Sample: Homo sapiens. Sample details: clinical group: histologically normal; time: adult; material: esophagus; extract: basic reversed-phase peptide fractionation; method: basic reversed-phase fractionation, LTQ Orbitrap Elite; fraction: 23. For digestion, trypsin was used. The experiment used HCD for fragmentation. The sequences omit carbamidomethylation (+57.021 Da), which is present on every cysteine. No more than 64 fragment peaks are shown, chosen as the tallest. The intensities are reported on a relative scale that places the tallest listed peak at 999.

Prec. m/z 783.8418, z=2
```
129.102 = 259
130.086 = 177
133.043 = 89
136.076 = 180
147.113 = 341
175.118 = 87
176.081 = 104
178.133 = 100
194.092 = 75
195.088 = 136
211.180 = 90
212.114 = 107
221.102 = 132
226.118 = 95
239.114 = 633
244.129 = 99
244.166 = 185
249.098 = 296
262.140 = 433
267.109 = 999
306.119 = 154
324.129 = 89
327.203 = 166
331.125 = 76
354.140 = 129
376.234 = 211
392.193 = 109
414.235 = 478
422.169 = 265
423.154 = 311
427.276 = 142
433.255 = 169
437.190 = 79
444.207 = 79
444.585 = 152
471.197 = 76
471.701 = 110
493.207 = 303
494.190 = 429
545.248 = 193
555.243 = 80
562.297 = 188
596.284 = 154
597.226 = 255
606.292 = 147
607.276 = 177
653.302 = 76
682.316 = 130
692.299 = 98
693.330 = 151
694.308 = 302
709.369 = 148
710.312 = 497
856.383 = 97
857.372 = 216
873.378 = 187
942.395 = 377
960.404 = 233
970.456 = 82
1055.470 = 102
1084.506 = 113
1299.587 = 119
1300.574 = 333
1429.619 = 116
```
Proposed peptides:
#1 HESENLYSIACDK with an M+1 precursor (prob. 90%)
PTMs: only the fixed ones
Explained intensity: 55%
Backbone bonds with an ion: 10 of 12
Source protein: Collagen alpha-2(VI) chain (COL6A2, P12110)
Position in protein: 767-779
Organism: Homo sapiens
Order not shown by the fragments: H1-E2, E4-N5
Fragment matches: y1 at 147.113; y2 at 262.140; y3 at 422.169; y4 at 493.207; y5 at 606.292; y6 at 693.330; y7 at 856.383; y11 at 1299.587; b2 at 267.109; b3 at 354.140; b5 at 597.226; b6 at 710.312; b7 at 873.378; b7^2 at 437.190; b8 at 960.404; y1-H2O at 129.102; y1-NH3 at 130.086; y2-H2O at 244.129; b2-H2O at 249.098; b6-H2O at 692.299; b8-H2O at 942.395; b8-H2O^2 at 471.701; b9-H2O at 1055.470; a2 at 239.114; a6 at 682.316; SEN internal at 331.125; SENL internal at 444.207; immonium C(cam) at 133.043; immonium Y at 136.076